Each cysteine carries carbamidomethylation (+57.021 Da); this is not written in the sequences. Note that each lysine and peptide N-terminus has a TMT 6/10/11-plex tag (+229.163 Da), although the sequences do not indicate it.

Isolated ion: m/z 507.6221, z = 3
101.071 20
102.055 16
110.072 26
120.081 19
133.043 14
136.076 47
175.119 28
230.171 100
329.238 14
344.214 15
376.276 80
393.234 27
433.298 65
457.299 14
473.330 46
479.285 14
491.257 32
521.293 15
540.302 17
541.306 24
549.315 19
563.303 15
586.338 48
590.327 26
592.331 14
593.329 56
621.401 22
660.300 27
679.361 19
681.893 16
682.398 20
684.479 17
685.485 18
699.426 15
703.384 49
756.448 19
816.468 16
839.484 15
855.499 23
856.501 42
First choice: NIELGTACGK (confidence 99%)
Mods: only the fixed ones | Precursor mass error: +0.7 ppm | Observed mass: 1519.844 Da | Termini: one end was not made by the enzyme
Annotation:
101.071 20 ?
102.055 16 immonium E
110.072 26 ?
120.081 19 ?
133.043 14 immonium C(cam)
136.076 47 ?
175.119 28 ?
230.171 100 cleaved tag
329.238 14 ?
344.214 15 b1
376.276 80 y1
393.234 27 ?
433.298 65 y2
457.299 14 b2
473.330 46 ?
479.285 14 ?
491.257 32 ?
521.293 15 ?
540.302 17 ?
541.306 24 ?
549.315 19 ?
563.303 15 ?
586.338 48 b3
590.327 26 ?
592.331 14 ?
593.329 56 y3
621.401 22 ?
660.300 27 ?
679.361 19 ?
681.893 16 ?
682.398 20 b4-NH3
684.479 17 ?
685.485 18 ?
699.426 15 b4
703.384 49 ?
756.448 19 b5
816.468 16 ?
839.484 15 b6-H2O
855.499 23 ?
856.501 42 ?

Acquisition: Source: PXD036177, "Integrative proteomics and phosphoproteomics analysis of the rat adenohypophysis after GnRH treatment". Organism: Rattus norvegicus. Conditions of this sample: material: adenohypophysis; multiplexed conditions: negative control and GnRH (gonadorelin) treated. The proteins were cleaved with trypsin. Fragmentation: HCD; instrument: Q Exactive HF.